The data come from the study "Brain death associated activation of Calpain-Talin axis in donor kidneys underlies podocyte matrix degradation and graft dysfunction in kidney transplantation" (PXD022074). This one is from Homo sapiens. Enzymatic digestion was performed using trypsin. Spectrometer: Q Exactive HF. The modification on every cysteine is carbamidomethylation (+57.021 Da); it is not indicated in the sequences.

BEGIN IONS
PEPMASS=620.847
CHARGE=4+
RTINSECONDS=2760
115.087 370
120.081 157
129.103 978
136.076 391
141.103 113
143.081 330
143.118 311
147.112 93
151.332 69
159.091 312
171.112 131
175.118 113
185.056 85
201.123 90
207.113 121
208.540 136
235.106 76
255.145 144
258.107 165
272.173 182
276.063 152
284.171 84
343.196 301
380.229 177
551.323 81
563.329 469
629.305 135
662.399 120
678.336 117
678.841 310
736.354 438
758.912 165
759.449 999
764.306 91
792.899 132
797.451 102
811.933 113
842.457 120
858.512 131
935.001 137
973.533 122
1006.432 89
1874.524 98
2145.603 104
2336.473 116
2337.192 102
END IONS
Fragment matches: 115.087 [a2] | 136.076 [immonium Y] | 143.081 [b2] | 159.091 [immonium W] | 175.118 [y1] | 255.145 [y2-NH3] | 258.107 [b3] | 272.173 [y2] | 343.196 [int KDV] | 380.229 [y6^2] | 551.323 [y9^2] | 563.329 [y4] | 662.399 [y5] | 759.449 [y6] | 797.451 [b8] | 811.933 [b15^2] | 842.457 [y14^2] | 858.512 [y7] | 935.001 [y16^2] | 973.533 [y8]
Putative peptide: AADIIKGQPALWDKDVPVYKPR (99%)
Elemental formula: C115H182N30O31
Share of listed intensity explained: 52%
Bonds covered: 12 of 21
Residues the ladder does not order: I4-K6, G7-Q8, P9-D13, Y19-K20